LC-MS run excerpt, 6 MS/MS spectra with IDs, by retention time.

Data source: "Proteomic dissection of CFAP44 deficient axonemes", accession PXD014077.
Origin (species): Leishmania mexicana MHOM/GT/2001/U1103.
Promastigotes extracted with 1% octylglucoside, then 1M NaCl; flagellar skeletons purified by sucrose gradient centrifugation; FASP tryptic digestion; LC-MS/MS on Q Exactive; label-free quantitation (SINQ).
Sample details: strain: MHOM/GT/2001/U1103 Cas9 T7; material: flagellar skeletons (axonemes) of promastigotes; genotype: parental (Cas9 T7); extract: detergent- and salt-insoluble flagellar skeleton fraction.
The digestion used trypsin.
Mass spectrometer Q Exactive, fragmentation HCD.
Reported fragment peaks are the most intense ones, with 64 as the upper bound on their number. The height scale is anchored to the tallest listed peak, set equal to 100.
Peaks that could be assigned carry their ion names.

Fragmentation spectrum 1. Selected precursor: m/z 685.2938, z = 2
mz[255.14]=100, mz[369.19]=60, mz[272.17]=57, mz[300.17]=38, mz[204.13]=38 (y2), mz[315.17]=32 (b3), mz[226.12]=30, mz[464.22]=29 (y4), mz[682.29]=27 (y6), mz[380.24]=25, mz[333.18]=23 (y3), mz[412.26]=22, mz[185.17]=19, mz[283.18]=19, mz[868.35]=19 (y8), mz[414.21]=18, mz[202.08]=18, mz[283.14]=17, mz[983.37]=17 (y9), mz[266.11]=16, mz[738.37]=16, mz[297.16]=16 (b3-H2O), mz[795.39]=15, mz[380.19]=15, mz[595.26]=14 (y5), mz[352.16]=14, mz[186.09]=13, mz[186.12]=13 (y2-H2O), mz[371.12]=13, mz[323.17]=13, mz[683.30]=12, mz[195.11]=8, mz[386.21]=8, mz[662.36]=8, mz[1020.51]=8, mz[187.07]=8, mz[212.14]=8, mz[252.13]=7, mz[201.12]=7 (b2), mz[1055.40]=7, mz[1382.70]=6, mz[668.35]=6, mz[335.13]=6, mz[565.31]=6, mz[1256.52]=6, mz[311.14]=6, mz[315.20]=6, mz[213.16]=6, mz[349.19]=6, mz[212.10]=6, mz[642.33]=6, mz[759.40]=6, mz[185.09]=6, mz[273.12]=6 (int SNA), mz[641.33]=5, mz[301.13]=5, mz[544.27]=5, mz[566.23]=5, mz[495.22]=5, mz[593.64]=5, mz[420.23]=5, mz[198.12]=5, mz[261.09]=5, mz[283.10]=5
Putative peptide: ISNADGESMMEGK as its M+1 isotope
Probability: 99%
Chemical formula: C53H89N15O23S2; Monoisotopic mass: 1367.5697 Da; Explained intensity: 25%; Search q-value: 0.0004; Organism: Leishmania mexicana

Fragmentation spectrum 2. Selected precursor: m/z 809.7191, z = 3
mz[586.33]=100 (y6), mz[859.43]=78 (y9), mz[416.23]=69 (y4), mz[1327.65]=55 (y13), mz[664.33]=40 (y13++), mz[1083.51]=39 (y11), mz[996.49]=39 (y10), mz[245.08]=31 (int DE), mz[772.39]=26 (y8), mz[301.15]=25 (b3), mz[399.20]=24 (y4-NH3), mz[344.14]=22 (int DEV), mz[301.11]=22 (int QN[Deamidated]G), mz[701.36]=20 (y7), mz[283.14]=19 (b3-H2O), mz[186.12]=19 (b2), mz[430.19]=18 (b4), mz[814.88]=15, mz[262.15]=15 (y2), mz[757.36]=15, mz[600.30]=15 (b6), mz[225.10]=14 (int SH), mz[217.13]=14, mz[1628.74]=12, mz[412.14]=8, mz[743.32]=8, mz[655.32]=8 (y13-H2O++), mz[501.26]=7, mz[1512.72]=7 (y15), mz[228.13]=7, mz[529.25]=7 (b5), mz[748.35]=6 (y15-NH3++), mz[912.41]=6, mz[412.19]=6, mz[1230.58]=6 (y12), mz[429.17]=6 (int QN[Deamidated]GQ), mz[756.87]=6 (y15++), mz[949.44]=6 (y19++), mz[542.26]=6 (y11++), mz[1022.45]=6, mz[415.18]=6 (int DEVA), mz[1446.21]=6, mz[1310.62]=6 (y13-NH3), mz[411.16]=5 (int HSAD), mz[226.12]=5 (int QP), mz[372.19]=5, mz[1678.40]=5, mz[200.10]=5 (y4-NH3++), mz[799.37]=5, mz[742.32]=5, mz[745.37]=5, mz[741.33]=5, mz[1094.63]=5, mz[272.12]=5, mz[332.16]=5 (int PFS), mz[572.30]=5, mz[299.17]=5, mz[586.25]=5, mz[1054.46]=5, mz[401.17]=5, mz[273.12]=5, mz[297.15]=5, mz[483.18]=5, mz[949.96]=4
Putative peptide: GKDEVAAQN[Deamidated]GQPFSHSADGLPGSR as its M+1 isotope
Probability: 85%
Not ruled out: anything else, probability 15%
Chemical formula: C101H156N32O38; Monoisotopic mass: 2425.1258 Da; Explained intensity: 80%; Organism: Leishmania mexicana

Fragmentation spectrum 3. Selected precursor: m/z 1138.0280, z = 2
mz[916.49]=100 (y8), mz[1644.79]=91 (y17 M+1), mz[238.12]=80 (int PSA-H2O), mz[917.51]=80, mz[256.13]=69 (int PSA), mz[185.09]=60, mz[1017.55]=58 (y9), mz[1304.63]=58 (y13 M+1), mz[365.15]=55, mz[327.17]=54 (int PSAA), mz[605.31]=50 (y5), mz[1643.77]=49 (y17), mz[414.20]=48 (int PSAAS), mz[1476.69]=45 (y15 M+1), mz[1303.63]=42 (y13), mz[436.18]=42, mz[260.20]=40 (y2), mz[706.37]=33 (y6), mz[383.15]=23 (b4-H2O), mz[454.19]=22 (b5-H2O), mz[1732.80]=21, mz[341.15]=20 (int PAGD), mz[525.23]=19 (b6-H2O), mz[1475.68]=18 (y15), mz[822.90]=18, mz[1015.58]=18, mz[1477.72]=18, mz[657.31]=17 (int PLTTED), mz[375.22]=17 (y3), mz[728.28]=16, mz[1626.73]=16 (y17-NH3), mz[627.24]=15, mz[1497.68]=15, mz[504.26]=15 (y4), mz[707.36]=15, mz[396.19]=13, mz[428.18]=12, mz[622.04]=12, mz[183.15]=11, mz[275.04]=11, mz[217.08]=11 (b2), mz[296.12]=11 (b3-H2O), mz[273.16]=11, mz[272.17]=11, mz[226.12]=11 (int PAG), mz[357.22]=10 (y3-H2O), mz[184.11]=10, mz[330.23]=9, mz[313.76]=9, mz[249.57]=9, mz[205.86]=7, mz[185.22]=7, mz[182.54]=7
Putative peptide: ESPSAASPAGDGGGDTPLTTEDLK as its M+2 isotope
Probability: 90%
Chemical formula: C93H149N25O41; Monoisotopic mass: 2272.0343 Da; Explained intensity: 67%; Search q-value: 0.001; Organism: Leishmania mexicana

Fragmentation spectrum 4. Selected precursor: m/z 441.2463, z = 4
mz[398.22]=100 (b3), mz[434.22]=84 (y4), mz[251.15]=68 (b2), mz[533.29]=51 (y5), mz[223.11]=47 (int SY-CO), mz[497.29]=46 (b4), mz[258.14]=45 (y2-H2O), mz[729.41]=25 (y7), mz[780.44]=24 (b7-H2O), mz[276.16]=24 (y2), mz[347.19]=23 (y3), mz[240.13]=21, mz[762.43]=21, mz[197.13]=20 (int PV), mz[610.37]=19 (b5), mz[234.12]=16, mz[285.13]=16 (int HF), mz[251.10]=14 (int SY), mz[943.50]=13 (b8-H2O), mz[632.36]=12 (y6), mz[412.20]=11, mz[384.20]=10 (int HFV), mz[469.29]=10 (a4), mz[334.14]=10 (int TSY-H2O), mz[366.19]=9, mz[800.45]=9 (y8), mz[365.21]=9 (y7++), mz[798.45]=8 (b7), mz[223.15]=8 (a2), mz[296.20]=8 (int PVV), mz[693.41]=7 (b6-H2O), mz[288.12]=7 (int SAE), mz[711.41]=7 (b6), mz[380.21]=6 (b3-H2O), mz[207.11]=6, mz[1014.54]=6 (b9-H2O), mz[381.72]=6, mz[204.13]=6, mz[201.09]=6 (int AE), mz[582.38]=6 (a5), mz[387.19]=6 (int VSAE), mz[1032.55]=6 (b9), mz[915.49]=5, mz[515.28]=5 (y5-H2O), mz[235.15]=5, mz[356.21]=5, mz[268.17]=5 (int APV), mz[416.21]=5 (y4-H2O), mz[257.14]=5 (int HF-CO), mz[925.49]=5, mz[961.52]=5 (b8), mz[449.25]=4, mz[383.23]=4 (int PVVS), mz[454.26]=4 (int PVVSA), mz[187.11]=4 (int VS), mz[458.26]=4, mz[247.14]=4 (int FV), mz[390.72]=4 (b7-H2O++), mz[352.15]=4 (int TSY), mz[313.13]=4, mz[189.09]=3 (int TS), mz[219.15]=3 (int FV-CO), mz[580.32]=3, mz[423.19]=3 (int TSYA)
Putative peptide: IHFVLTSYAPVVSAEK as its M+1 isotope
Probability: 99%
Chemical formula: C83H129N19O23; Monoisotopic mass: 1759.9509 Da; Explained intensity: 86%; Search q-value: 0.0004

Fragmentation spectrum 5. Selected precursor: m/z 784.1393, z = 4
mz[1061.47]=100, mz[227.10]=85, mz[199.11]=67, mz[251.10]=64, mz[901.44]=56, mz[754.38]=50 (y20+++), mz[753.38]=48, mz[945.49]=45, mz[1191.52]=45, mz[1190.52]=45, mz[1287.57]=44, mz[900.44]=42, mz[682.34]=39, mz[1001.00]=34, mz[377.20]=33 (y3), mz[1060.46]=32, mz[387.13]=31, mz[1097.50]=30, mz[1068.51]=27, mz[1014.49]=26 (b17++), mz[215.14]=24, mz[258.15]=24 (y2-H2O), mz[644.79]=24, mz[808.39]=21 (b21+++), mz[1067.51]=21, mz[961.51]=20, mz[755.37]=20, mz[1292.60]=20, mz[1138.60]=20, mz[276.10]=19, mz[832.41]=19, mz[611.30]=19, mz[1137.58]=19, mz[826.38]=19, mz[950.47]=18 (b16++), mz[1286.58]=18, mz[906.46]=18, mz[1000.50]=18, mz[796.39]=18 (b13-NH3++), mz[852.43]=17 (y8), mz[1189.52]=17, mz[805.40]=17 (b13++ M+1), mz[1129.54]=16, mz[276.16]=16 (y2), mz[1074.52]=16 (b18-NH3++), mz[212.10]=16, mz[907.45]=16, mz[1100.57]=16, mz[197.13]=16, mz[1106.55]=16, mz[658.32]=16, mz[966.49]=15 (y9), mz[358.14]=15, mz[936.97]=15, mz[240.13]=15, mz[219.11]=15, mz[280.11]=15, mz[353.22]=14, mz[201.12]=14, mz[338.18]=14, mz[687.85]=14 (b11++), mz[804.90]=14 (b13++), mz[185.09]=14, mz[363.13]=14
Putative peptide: ERTTPERVEYLFSFGSQHNGSAFLTEK as its M+3 isotope
Probability: 90%
Chemical formula: C139H208N38O45; Monoisotopic mass: 3129.5156 Da; Explained intensity: 18%; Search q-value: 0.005; Organism: Leishmania mexicana

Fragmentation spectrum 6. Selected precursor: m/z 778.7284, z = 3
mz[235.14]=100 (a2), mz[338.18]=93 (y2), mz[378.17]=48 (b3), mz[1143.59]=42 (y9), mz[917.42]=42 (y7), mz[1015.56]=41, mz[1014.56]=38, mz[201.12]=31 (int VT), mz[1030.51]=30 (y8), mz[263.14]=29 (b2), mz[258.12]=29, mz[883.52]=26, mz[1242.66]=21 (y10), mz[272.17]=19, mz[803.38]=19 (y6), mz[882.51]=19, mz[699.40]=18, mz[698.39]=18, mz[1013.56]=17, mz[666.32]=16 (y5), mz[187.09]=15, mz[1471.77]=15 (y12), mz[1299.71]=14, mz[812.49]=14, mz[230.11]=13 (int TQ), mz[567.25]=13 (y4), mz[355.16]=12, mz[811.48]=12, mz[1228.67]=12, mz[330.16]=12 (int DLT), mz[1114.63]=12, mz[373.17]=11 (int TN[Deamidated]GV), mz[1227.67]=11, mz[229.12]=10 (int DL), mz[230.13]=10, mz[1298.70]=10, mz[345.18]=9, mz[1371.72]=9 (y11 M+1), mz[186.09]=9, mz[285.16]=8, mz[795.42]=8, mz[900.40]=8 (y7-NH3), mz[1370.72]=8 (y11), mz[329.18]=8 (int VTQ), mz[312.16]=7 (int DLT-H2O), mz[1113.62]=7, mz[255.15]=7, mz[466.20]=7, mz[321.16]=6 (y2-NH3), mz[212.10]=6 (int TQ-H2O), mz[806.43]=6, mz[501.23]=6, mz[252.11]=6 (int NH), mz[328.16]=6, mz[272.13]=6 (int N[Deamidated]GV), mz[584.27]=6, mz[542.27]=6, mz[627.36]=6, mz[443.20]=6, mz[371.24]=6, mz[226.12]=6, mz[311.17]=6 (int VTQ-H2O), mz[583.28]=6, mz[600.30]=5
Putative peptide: YVDLTN[Deamidated]GVTQVLINHVNDYR
Probability: 90%
Chemical formula: C103H160N28O34; Monoisotopic mass: 2333.1652 Da; Explained intensity: 57%; Organism: Leishmania mexicana